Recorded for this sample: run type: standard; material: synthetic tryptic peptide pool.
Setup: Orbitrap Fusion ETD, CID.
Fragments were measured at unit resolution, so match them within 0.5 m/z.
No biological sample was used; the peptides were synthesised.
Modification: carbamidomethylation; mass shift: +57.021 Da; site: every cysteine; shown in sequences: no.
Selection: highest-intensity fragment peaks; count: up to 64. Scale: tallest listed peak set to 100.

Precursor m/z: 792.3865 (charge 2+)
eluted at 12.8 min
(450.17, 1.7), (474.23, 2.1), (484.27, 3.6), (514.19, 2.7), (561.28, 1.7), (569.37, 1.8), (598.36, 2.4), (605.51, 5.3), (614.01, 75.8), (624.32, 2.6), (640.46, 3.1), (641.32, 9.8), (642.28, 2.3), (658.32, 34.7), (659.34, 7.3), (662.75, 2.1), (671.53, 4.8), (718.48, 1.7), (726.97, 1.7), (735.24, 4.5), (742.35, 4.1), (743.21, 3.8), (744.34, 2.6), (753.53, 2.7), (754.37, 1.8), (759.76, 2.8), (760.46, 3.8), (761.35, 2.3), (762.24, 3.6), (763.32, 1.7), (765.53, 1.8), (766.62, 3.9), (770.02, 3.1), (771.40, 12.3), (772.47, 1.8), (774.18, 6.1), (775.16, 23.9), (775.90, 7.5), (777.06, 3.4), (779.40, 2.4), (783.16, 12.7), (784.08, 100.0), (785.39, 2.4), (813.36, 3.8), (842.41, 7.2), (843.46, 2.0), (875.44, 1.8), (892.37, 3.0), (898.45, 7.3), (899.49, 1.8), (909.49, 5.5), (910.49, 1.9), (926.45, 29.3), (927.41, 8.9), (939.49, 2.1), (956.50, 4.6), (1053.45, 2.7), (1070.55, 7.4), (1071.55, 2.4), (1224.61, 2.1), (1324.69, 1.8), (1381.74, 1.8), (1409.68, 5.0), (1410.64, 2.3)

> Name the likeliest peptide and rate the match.
- NQDRNNALPSNNAR	99%

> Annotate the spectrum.
y4 474.23, y5 561.28, y6 658.32, y7 771.40, y8 842.41, y9 956.50, y10 1070.55, y11^2 614.01, y12^2 671.53, b4 514.19, b6 742.35, b7 813.36, b8 926.45, b11 1224.61, b13 1409.68, y6-NH3 641.32, y9-NH3 939.49, y10-NH3 1053.45, b8-NH3 909.49, a7 785.39, a8 898.45, precursor-H2O^2 783.16, y6-NH3 M+1 642.28, y6 M+1 659.34, y7 M+1 772.47, y8 M+1 843.46, b8-NH3 M+1 910.49, b8 M+1 927.41, y10 M+1 1071.55, b13 M+1 1410.64

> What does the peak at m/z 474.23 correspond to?
What appears at m/z 474.23 is y4, namely the last 4 residues (NNAR), charge 1+.

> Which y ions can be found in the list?
y4, y5, y6, y7, y8, y9, y10, y11 and y12.

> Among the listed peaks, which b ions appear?
b4, b6, b7, b8, b11 and b13.